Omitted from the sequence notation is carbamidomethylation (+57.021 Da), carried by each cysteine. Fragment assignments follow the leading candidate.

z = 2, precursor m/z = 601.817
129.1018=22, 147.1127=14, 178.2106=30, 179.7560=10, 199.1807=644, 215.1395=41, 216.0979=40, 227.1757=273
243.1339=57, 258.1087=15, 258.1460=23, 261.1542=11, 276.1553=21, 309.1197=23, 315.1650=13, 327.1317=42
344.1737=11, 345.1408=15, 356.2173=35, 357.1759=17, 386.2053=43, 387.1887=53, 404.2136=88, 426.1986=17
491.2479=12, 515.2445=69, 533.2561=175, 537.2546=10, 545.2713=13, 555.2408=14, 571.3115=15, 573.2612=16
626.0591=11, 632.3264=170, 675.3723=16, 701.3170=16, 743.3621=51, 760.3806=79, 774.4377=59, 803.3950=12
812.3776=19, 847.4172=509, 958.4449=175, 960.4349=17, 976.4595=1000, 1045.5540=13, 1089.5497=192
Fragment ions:
147.1127 y1 +K
276.1553 y2 +E
404.2136 y3 +Q
533.2561 y4 +E
632.3264 y5 +V
760.3806 y6 +Q
847.4172 y7 +S
976.4595 y8 +E
1089.5497 y9 +L
545.2713 y9^2+
227.1757 b2 +LL
356.2173 b3 +E
571.3115 b5 +SQ
129.1018 y1-H2O
258.1460 y2-H2O
386.2053 y3-H2O
387.1887 y3-NH3
515.2445 y4-H2O
743.3621 y6-NH3
958.4449 y8-H2O
199.1807 a2
215.1395 internal LE-CO
216.0979 internal SQ
243.1339 internal LE
258.1087 internal EQ
315.1650 internal SQV
327.1317 internal ESQ-H2O
345.1408 internal ESQ
357.1759 internal QVE
Candidate peptides:
#1 LLESQVEQEK	0.99
Modifications: none | Monoisotopic mass: 1201.6190 Da | Matched intensity: 92% | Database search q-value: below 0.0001

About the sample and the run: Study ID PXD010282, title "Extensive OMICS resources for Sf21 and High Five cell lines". The study's record names Spodoptera frugiperda and Trichoplusia ni. Recorded for this sample: strain: High Five; material: cells; extract: tryptic peptides, high pH reversed-phase prefractionated; method: MaxQuant Andromeda peak list, HCD FTMS. The peptides come from proteins digested with trypsin. Peaks come from MaxQuant's processed lists, in which most multiply charged fragments are given as 1+.